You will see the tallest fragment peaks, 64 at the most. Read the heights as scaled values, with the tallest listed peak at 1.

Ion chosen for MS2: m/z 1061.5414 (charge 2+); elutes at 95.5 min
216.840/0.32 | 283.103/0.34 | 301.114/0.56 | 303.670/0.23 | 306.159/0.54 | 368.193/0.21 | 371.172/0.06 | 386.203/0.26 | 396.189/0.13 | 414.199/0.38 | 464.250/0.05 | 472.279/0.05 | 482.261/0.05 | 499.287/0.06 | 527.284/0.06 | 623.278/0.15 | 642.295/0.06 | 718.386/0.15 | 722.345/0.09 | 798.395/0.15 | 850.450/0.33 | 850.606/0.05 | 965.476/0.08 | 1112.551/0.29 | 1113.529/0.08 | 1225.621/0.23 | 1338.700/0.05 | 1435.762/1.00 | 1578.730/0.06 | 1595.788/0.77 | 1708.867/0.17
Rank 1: EGNLIC(cam)PILFDKVTTDMR
ID confidence: 99%
Modified residues: carbamidomethylation on C6; Formula: C92H152N24O29S2; Calculated monoisotopic mass: 2121.0598 Da; Mass error: +4.0 ppm; Explained intensity: 83%; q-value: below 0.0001; Protein: NADP-dependent glyceraldehyde-3-phosphate dehydrogenase (gapN, Q59931); Neutral mass: 2121.068 Da
Marked peaks: 306.16 (y2+), 623.28 (y5+), 722.35 (y6+), 850.45 (y7+), 965.48 (y8+), 1112.55 (y9+), 1225.62 (y10+), 1338.70 (y11+), 1435.76 (y12+), 718.39 (y12++), 1595.79 (y13+), 798.40 (y13++), 1708.87 (y14+), 301.11 (b3+), 414.20 (b4+), 527.28 (b5+), 283.10 (b3-H2O+), 396.19 (b4-H2O+), 386.20 (a4+), 499.29 (a5+), 371.17 (int. IC(cam)P)

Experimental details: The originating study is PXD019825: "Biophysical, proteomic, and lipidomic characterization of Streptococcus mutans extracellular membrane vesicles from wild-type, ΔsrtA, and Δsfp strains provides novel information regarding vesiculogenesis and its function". The sample was obtained from Streptococcus mutans serotype C. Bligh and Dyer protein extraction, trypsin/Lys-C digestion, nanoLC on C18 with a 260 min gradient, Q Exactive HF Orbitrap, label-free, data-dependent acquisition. Recorded for this sample: material: cytoplasmic membrane; medium: Terleckyj defined medium; genotype: wild type. Digestion was done with trypsin. The measurements were made on Q Exactive HF.